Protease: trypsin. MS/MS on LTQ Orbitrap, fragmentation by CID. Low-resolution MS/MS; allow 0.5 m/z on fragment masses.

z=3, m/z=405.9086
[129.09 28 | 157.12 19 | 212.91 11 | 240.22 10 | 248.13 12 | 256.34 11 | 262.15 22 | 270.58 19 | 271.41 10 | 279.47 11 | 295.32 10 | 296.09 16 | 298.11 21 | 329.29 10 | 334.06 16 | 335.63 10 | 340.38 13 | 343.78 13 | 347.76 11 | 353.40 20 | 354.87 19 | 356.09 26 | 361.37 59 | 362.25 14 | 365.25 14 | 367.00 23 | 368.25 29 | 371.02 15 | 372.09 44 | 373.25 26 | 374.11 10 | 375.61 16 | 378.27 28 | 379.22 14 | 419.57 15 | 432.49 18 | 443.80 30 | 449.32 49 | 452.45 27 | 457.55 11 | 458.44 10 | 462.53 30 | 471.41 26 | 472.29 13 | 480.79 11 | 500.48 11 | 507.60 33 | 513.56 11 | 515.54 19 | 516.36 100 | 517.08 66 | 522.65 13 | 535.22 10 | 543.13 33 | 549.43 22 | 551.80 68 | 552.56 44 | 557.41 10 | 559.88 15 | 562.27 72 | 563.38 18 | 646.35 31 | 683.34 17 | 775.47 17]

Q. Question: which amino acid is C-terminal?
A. R, arginine.

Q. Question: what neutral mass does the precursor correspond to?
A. Neutral mass = 3 × (m/z − 1.00728) = 1214.704 Da.

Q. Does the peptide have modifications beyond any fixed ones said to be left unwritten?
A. None to report.

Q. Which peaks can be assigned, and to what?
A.
  262.15 y2
  361.37 y3
  462.53 y4
  549.43 y5
  646.35 y6
  775.47 y7
  452.45 y8++
  516.36 y9++
  551.80 y10++
  295.32 b3-H2O
  362.25 y3 M+1

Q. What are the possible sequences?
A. IAKKEPSTVSR 99%

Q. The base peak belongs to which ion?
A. The peak at m/z 516.36 belongs to y9++, i.e. the last 9 residues (KKEPSTVSR), charge 2+.

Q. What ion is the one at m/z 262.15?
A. Assignment for m/z 262.15: y2, i.e. the last 2 residues (SR), charge 1+.

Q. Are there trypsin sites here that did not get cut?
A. The enzyme failed to cut after K3 and K4, giving a count of 2.